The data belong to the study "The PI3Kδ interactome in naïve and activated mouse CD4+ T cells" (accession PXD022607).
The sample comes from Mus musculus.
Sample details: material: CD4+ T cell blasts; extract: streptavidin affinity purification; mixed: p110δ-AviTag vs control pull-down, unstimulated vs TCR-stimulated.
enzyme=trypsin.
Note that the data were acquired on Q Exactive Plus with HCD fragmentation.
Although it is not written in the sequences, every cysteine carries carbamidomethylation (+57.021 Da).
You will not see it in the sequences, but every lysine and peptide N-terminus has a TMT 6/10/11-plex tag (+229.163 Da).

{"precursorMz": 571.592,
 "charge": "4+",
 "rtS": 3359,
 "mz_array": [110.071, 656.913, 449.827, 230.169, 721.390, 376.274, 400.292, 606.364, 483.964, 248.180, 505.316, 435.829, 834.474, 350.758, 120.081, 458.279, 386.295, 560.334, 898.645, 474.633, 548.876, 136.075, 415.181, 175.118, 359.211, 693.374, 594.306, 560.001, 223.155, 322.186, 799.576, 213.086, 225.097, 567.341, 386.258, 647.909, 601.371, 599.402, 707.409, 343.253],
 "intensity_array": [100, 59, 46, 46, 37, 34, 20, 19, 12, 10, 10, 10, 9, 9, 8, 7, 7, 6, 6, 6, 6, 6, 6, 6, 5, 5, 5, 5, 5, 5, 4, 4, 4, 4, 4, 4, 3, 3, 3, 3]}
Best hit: LKVVPTTDHIDTEK
Posterior probability: 99%
Mods: only the fixed ones | Chemical formula: C94[13C]12H178N21[15N]3O30 | Matched intensity: 82% | Organism: Mus musculus | Measured neutral mass: 2282.339 Da
Matched peaks:
y1 376.274
y2 505.316
y3 606.364
y4 721.390
y5 834.474
y8++ 594.306
b1 343.253
b2++ 350.758
b3 799.576
b3++ 400.292
b4 898.645
b4++ 449.827
b6++ 548.876
b7++ 599.402
b8++ 656.913
b9+++ 483.964
b11+++ 560.001
b8-H2O++ 647.909
parent-NH3++++ 567.341
int PTTD 415.181
imm(H) 110.071
cleaved tag 230.169
b11+++ isotope 560.334